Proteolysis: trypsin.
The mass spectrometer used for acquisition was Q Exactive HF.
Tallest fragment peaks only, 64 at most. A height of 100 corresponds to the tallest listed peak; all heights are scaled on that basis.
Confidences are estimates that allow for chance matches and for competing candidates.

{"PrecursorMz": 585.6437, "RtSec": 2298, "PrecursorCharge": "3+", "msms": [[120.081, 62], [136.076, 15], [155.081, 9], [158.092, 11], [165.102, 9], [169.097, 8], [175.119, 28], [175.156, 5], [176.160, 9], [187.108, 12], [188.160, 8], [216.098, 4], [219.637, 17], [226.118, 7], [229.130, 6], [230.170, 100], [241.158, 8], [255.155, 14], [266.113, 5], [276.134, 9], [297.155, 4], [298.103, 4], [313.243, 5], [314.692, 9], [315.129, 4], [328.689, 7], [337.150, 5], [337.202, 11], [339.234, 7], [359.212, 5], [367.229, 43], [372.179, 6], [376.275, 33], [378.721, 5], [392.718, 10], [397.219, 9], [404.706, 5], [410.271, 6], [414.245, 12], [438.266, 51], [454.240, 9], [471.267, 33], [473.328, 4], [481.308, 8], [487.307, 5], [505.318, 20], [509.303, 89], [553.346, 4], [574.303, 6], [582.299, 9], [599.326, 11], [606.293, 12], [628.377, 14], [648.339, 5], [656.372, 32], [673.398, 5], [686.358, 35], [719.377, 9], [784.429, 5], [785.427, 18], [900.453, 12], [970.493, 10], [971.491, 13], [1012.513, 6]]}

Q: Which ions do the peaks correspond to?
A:
m/z 120.081: F immonium
m/z 155.081: int(GP)
m/z 158.092: y1-NH3
m/z 169.097: int(PA)
m/z 175.119: y1
m/z 187.108: int(VS)
m/z 216.098: int(SQ)
m/z 219.637: b2^2+
m/z 226.118: int(GPA)
m/z 229.130: y2-NH3
m/z 230.170: tag ion
m/z 255.155: b3^2+
m/z 276.134: int(FQ)
m/z 297.155: int(GPAA)
m/z 315.129: int(QAD)
m/z 328.689: b4^2+
m/z 339.234: a1
m/z 367.229: b1
m/z 392.718: b5^2+
m/z 397.219: y4-NH3
m/z 410.271: a2
m/z 414.245: y4
m/z 438.266: b2
m/z 454.240: y5-NH3
m/z 471.267: y5
m/z 481.308: a3
m/z 509.303: b3
m/z 582.299: y6-NH3
m/z 599.326: y6
m/z 628.377: a4
m/z 656.372: b4
m/z 686.358: y7
m/z 784.429: b5
m/z 785.427: y8
m/z 900.453: y9
m/z 970.493: b7
m/z 971.491: y10

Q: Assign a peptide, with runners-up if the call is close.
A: [TMT6plex]-HAAFQADVSQGPAAR - 0.99

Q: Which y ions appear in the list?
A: y1, y4, y5, y6, y7, y8, y9 and y10.

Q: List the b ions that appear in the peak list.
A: b1, b2, b3, b4, b5 and b7.

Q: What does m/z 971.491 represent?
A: Ion: y10. m/z: 971.491. Corresponds to the last 10 residues (ADVSQGPAAR), charge 1+.

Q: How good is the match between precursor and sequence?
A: The calculated m/z equals 585.6427; accordingly, the error equals +1.7 ppm.